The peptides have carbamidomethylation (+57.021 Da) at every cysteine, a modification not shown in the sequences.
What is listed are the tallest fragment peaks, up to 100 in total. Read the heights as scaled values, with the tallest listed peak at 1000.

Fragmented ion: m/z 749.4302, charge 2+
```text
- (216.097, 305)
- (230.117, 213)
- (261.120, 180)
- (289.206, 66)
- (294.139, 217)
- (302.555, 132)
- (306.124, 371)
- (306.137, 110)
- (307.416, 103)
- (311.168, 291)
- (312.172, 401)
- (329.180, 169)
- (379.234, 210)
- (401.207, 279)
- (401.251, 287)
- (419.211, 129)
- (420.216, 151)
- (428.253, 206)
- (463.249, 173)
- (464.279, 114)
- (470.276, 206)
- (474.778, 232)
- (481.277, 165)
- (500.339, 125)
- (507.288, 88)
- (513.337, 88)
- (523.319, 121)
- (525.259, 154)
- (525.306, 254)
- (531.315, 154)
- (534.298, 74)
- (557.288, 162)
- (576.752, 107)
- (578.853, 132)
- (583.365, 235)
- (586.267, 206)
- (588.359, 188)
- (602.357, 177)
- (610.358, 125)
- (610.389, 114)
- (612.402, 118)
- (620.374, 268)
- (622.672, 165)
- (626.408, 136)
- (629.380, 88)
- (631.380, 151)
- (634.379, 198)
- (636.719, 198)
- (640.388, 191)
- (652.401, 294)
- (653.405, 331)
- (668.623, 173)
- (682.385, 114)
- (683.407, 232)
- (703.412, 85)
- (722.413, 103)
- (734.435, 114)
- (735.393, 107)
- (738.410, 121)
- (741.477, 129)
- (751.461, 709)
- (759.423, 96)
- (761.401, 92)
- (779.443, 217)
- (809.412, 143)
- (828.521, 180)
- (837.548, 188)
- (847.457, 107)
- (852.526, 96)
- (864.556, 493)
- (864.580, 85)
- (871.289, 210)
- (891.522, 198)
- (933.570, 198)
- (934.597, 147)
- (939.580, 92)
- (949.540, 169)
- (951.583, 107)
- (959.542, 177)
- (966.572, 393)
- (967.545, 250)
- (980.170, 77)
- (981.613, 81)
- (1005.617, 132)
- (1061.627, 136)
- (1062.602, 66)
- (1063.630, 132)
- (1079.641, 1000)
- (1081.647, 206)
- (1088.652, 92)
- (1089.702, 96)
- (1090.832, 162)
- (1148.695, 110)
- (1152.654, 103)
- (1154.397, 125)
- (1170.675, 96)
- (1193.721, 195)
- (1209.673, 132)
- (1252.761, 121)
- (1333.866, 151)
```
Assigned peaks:
ion	m/z
y3	306.124
y4	419.211
y7	759.423
y9	959.542
b2	216.097
b3	329.180
b6	652.401
b10	1079.641
y11-NH3	1152.654
b3-H2O	311.168
b7-NH3	722.413
b9-NH3	949.540
b10-H2O	1061.627
Interpretation: NTIPILSNILLSAE
Match confidence: 0.99
Molecular formula: C67H116N16O22
Theoretical neutral mass: 1496.8450 Da
Explained intensity: 18%
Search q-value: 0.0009
Neutral mass: 1496.846 Da
Specificity: one end was not made by the enzyme
Residues the ladder does not order: N1-T2, P4-I5, N8-L10, S12-E14

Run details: The sample was taken from Caulobacter vibrioides NA1000. The sample: strain: NA1000; medium: PYE. Digestion protease: trypsin. Tandem mass spectra were obtained on timsTOF Pro.